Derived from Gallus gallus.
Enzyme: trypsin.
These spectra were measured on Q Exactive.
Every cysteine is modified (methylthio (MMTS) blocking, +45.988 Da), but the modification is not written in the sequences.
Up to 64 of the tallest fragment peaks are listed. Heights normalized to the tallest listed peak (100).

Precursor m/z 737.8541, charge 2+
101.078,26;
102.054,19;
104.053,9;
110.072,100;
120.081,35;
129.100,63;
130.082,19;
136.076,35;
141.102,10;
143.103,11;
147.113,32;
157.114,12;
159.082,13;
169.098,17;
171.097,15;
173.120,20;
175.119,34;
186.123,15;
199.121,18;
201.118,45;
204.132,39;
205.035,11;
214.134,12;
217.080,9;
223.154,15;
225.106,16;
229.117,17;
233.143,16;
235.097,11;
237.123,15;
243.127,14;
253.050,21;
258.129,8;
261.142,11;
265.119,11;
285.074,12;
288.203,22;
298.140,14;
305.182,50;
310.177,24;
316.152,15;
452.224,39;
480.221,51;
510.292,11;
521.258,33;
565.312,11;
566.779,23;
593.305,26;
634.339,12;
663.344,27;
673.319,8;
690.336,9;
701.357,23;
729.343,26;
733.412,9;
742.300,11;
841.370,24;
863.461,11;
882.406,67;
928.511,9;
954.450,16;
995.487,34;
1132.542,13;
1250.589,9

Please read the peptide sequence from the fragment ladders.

Precursor m/z 737.8541 at 2+ works out to 1473.694 Da neutral mass.

Start at 19.018 (water plus a proton) and follow the y series from the C-terminus:
y1 147.113: +128.095 = K
y2 204.132: +57.019 = G
y3 305.182: +101.050 = T
y5 521.258: +216.076 = a gap that may be D + T, or E + S (this step gives no order)
y6 634.339: +113.081 = L/I
y7 733.412: +99.073 = V
y8 882.406: +148.994 = C(+45.99)
y9 995.487: +113.081 = L/I
y10 1132.542: +137.055 = H
Gap between the last y ion and the whole peptide (MH+): 342.16 = residues not identified by this step

b ladder, starting at 1.007 for a proton, read from the N-terminus:
b2 229.117: +228.110 = a gap that may be D + L/I, or E + V, or M + P (this step gives no order)
b4 480.221: +251.104 = a gap that may be H + N (this step gives no order)
b5 593.305: +113.084 = L/I
b6 742.300: +148.995 = C(+45.99)
b7 841.370: +99.070 = V
b8 954.450: +113.080 = L/I

From b 229.117, y 1132.542 and the neutral mass: 114.05 = N

These singly charged ions give only part of the sequence: <gap 228.110>NHLCVL<gap 216.076>TGK. L is written for L/I.

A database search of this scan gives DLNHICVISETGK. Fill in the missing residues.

228.110: DL, 228.111 by calculation
216.076: SE, 216.075 by calculation
Its calculated mass is 1473.696 Da, and the precursor gives 1473.694.

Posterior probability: 99%
Peak assignments:
- 102.054: imm. E
- 110.072: imm. H
- 147.113: y1
- 186.123: y2-18
- 204.132: y2
- 217.080: SE internal
- 229.117: b2
- 305.182: y3
- 452.224: a4
- 480.221: b4
- 521.258: y5
- 565.312: a5
- 566.779: y10^2
- 593.305: b5
- 634.339: y6
- 729.343: precursor-17^2
- 733.412: y7
- 742.300: b6
- 841.370: b7
- 882.406: y8
- 954.450: b8
- 995.487: y9
- 1132.542: y10